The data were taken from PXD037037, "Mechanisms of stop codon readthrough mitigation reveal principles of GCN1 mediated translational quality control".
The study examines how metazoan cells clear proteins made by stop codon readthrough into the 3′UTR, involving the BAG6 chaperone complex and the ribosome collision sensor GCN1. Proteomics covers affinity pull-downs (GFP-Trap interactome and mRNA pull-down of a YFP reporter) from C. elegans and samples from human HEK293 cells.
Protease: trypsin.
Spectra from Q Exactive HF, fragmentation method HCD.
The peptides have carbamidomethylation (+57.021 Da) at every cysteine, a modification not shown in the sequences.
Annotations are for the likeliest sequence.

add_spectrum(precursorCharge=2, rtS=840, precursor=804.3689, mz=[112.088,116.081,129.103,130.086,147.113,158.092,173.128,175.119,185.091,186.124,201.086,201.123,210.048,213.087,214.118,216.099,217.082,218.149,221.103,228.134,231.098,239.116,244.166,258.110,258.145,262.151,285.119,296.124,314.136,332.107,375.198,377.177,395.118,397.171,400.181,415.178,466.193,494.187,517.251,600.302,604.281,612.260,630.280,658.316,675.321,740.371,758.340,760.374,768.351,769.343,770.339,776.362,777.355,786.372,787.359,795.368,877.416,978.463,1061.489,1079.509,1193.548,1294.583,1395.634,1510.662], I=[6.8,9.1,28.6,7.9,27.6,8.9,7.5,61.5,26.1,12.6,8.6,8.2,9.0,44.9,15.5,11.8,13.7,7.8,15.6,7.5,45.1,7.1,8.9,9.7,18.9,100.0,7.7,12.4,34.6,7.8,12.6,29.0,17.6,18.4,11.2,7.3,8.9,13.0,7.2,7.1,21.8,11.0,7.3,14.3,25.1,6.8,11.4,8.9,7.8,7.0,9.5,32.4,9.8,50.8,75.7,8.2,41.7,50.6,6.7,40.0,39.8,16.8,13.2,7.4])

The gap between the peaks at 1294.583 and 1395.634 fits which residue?
A difference of 101.051 is observed; it matches threonine (T), residue mass 101.048.

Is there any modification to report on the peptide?
None to report.

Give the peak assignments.
112.088 [Imm-R-NH3]; 158.092 [y1-NH3]; 175.119 [y1]; 185.091 [a2]; 213.087 [b2]; 216.099 [int(TN)]; 217.082 [int(DT)]; 296.124 [b3-H2O]; 314.136 [b3]; 397.171 [b4-H2O]; 415.178 [b4]; 517.251 [y4]; 604.281 [y5]; 612.260 [b6-H2O]; 630.280 [b6]; 675.321 [y6]; 758.340 [y7-H2O]; 776.362 [y7]; 795.368 [prec-H2O++]; 877.416 [y8]; 978.463 [y9]; 1061.489 [y10-H2O]; 1079.509 [y10]; 1193.548 [y11]; 1294.583 [y12]; 1395.634 [y13]; 1510.662 [y14]

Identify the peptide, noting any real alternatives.
PDTTNTTTTASNNNR 99%

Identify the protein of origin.
Serine/threonine-protein phosphatase 2B catalytic subunit (tax-6, Q0G819, Caenorhabditis elegans), residues 14 to 28.

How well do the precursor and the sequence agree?
The calculated m/z equals 804.3664; accordingly, the error equals +3.1 ppm.

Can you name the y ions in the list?
y1, y4, y5, y6, y7, y8, y9, y10, y11, y12, y13 and y14.